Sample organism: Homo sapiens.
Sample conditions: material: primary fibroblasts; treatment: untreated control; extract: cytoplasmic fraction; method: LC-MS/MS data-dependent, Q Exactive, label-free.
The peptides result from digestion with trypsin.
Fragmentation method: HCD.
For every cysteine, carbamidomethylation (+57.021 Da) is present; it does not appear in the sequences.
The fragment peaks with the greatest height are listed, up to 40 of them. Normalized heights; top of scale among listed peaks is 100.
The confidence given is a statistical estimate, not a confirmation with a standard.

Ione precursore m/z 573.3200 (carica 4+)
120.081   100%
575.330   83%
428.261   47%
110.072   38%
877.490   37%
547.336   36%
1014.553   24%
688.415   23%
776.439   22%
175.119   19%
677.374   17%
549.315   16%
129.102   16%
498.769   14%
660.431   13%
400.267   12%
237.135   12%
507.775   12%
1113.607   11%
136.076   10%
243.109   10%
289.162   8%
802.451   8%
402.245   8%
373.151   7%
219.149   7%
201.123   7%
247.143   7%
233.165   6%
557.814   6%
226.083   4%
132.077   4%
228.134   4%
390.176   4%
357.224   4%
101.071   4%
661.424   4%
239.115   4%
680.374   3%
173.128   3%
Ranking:
1) RTVAFLNQFVVHTVQFLNR via the M+1 peak - 0.85
2) other - 0.15
Chemical formula: C106H165N31O26 | Bonds covered: 15 of 18 | Source protein: WASH complex subunit 3 (WASHC3, Q9Y3C0) | Position in protein: 25-43 | Residues the ladder does not order: R1-V3, F9-V10
Explained peaks:
101.07 → Q immonium
110.07 → H immonium
120.08 → F immonium
173.13 → int(TV-CO)
175.12 → y1
201.12 → int(TV)
219.15 → int(FV-CO)
228.13 → int(LN)
237.14 → int(VH)
239.12 → int(HT)
243.11 → int(NQ)
247.14 → int(FV)
289.16 → y2
357.22 → b3
390.18 → int(NQF)
400.27 → a4
402.25 → y3
428.26 → b4
498.77 → y8-H2O^2+
507.78 → y8^2+
547.34 → a5
549.32 → y4
575.33 → b5
677.37 → y5
680.37 → y11^2+
688.42 → b6
776.44 → y6
802.45 → b7
877.49 → y7
1014.55 → y8
1113.61 → y9